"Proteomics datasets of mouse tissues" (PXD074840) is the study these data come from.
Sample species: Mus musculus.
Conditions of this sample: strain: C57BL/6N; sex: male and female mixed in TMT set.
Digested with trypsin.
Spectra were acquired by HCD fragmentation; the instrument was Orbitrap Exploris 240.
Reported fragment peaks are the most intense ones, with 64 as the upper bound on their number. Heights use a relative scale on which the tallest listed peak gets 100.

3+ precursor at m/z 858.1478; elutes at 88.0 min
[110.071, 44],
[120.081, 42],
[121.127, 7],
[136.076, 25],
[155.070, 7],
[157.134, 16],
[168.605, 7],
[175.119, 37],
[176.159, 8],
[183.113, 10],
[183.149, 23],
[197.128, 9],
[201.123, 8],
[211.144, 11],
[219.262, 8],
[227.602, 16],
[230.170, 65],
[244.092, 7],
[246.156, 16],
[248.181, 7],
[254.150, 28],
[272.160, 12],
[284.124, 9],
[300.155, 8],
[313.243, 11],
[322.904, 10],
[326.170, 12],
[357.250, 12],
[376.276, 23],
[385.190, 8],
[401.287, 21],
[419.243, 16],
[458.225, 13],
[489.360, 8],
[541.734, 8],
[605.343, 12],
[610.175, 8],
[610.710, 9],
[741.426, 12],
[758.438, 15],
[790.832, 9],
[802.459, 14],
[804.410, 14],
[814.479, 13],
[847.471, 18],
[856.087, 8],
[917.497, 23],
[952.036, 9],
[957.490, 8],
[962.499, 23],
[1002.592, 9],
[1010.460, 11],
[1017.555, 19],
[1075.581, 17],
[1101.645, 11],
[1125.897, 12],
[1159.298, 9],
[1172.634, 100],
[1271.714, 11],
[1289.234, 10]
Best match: LSAIMEK(+229.16)GELVPLDTVLDMLR
Conf.: near certain
Modifications: a TMT 6/10/11-plex tag on K7; Elemental formula: C111[13C]4H199N26[15N]O34S2; Precursor error: -0.1 ppm; Bonds covered: 10 of 20; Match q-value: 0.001; From protein: Adenylate kinase isoenzyme 1 (Ak1, Q9R0Y5); Taxon: Mus musculus; Residues the ladder does not order: L1-S2, I4-K7, G8-L10, T15-D18, M19-L20
Matched peaks: 175.119: y1+, 183.113: b2-H2O+, 201.123: b2+, 230.170: intact tag, 254.150: b3-H2O+, 272.160: b3+, 300.155: int GEL, 326.170: int PLD, 419.243: y3+, 847.471: y7+, 962.499: y8+, 1002.592: b7+, 1075.581: y9+, 1172.634: y10+, 1271.714: y11+